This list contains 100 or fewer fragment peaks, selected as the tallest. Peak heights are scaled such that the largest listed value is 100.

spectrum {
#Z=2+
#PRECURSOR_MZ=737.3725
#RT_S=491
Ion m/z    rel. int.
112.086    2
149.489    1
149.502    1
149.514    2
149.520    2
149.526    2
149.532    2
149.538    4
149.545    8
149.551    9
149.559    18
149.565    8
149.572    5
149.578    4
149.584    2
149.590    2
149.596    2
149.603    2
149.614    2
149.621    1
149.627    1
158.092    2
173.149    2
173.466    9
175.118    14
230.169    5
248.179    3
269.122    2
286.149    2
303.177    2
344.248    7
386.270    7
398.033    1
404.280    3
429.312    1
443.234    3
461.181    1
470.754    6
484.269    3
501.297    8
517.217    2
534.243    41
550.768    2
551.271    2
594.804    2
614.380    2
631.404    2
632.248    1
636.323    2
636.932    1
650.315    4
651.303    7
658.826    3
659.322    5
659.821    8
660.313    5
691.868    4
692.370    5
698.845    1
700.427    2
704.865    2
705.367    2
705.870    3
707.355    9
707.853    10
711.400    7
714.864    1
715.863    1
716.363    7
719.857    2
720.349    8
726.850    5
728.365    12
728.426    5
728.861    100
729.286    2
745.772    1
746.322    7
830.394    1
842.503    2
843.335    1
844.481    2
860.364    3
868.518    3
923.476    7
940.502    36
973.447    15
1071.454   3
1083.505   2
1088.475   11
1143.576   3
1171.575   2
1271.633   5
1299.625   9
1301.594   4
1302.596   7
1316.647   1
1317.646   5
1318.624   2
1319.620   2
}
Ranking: {"[+229.1629]-RDLNPDC[+57.0215]AQR": "almost certain"}
PTMs: a TMT 6/10/11-plex tag on the N-terminus and carbamidomethylation on C7
Chemical formula: C56[13C]4H101N20[15N]O20S
Intensity explained: 59%
Backbone bonds with an ion: 8 of 9
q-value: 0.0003
From protein: Tyrosinase copper-binding domain-containing protein (CTHT_0018720, G0S2W4)
Location: 237-246
Neutral mass: 1472.730 Da
Residues whose order the peaks leave open: P5-D6
Assigned peaks: {"175.118": "y1", "303.177": "y2", "534.243": "y4", "746.322": "y6", "860.364": "y7", "973.447": "y8", "1088.475": "y9", "386.270": "b1", "501.297": "b2", "614.380": "b3", "728.426": "b4", "940.502": "b6", "470.754": "b6²⁺", "550.768": "b7²⁺", "1171.575": "b8", "1299.625": "b9", "650.315": "b9²⁺", "158.092": "y1-NH3", "286.149": "y2-NH3", "517.217": "y4-NH3", "632.248": "y5-NH3", "843.335": "y7-NH3", "1071.454": "y9-NH3", "484.269": "b2-NH3", "711.400": "b4-NH3", "923.476": "b6-NH3", "1083.505": "b7-NH3", "700.427": "a4", "1143.576": "a8", "1271.633": "a9", "728.365": "p-H2O²⁺", "728.861": "p-NH3²⁺", "112.086": "imm R-NH3", "230.169": "cleaved tag", "551.271": "b7²⁺+i"}

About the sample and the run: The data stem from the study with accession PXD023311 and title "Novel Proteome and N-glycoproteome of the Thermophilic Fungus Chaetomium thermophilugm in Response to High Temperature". The sample comes from Thermochaetoides thermophila. The sample: strain: CGMCC 3.17990; material: mycelium; medium: CCM medium; time: 3 days growth; temperature: 30, 50 and 55 °C mixed in one TMT set; fraction: 11. Proteolysis was carried out with trypsin. Instrument = Q Exactive Plus; fragmentation = HCD.